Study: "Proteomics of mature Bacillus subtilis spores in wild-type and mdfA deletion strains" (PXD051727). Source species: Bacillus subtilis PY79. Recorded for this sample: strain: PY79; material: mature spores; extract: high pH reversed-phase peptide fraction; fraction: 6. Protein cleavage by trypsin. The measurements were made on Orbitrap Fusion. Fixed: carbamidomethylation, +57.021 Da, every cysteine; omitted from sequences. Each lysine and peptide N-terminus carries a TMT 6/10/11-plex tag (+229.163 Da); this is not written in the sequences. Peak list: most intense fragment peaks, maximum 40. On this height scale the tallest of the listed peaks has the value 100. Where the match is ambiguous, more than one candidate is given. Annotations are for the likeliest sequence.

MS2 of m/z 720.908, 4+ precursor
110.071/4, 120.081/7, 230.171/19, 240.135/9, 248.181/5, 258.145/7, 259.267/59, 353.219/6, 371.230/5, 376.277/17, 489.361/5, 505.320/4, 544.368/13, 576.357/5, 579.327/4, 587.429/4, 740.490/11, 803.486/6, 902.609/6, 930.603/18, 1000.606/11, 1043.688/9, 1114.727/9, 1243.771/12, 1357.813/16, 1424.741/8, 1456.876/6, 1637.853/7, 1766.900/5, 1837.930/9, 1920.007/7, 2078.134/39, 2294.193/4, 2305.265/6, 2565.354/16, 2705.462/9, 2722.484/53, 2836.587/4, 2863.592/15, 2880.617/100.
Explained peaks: 376.277 [y1+], 505.320 [y2+], 576.357 [y3+], 803.486 [y5+], 1424.741 [y10+], 1637.853 [y12+], 1766.900 [y13+], 1837.930 [y14+], 2294.193 [y18+], 587.429 [b1+], 930.603 [b4+], 1043.688 [b5+], 1114.727 [b6+], 1243.771 [b7+], 1357.813 [b8+], 1456.876 [b9+], 2078.134 [b14+], 2305.265 [b16+], 902.609 [a4+], 2880.617 [precursor+], 230.171 [intact tag]
Putative IDs:
1. KLTELAENVLQGWDVQAEK with a sodium ion in place of a proton (+21.982 Da) (unlocalised) | 90%
Protein match: Spore coat protein I (cotI, O34656); Protein's organism: Bacillus subtilis